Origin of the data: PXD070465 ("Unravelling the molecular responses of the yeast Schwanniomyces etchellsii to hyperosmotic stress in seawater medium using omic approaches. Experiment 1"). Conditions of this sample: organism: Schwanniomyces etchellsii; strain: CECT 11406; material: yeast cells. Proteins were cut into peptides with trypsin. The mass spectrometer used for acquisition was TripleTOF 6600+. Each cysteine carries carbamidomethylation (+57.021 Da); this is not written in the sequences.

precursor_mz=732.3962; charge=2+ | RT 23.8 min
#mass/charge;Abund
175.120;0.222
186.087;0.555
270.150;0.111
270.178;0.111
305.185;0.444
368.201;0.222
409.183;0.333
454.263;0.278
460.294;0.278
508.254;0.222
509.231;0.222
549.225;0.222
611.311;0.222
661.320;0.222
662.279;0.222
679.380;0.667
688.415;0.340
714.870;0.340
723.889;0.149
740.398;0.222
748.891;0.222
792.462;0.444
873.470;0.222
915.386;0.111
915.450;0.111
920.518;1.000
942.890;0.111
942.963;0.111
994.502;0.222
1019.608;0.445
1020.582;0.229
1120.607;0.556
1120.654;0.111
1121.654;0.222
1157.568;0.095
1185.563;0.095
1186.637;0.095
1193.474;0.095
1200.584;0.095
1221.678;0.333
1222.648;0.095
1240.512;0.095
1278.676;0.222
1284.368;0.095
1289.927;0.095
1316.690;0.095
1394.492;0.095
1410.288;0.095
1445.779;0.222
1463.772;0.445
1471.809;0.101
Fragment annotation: y3 +GTK at 305.185, y6 +FNL at 679.380, y7 +I at 792.462, y8 +Q at 920.518, y9 +V at 1019.608, y10 +T at 1120.654, y11 +T at 1221.678, b2 +AN at 186.087, b9-NH3 at 915.450, parent-NH3++ at 723.889
Leading candidate: ANGTTVQIFNLGTK, high
Modified residues: none
Elemental formula: C64H106N18O21
Error: -0.1 ppm
Bond coverage: 8 of 13
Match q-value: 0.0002
Measured neutral mass: 1462.778 Da
Order not fixed by the main ion series: A1-N2, F9-L11, G12-K14